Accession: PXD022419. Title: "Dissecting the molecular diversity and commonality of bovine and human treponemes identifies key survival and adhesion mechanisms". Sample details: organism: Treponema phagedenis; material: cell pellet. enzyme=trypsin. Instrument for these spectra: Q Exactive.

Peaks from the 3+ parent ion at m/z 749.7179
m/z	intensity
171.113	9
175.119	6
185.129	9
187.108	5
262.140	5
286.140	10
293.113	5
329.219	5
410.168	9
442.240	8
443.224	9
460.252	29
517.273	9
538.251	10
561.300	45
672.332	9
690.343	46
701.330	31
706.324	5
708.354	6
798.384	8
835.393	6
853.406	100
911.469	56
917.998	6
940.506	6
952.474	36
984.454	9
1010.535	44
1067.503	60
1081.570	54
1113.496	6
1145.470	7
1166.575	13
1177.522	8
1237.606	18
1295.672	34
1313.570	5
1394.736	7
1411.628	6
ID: KLSPDC(cam)PLVAVDVYETPTSR (firm)
PTMs: carbamidomethylation on C6 | Elemental formula: C98H159N25O33S | Precursor mass error: +2.9 ppm | Intensity explained: 86% | Backbone bonds with an ion: 13 of 19 | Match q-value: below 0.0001 | Source protein: 6-carboxy-5,6,7,8-tetrahydropterin synthase (queD, A0A0B7GTC4) | Observed mass: 2246.132 Da
What each peak is: 171.11: internal VA; 175.12: y1+; 286.14: internal AVD; 293.11: internal YE; 329.22: b3+; 442.24: y4-H2O+; 443.22: y4-NH3+; 460.25: y4+; 561.30: y5+; 672.33: y6-H2O+; 690.34: y6+; 701.33: b6+; 798.38: b7+; 835.39: y7-H2O+; 853.41: y7+; 911.47: b8+; 952.47: y8+; 1010.54: b9+; 1067.50: y9+; 1081.57: b10+; 1166.58: y10+; 1237.61: y11+; 1295.67: b12+; 1394.74: b13+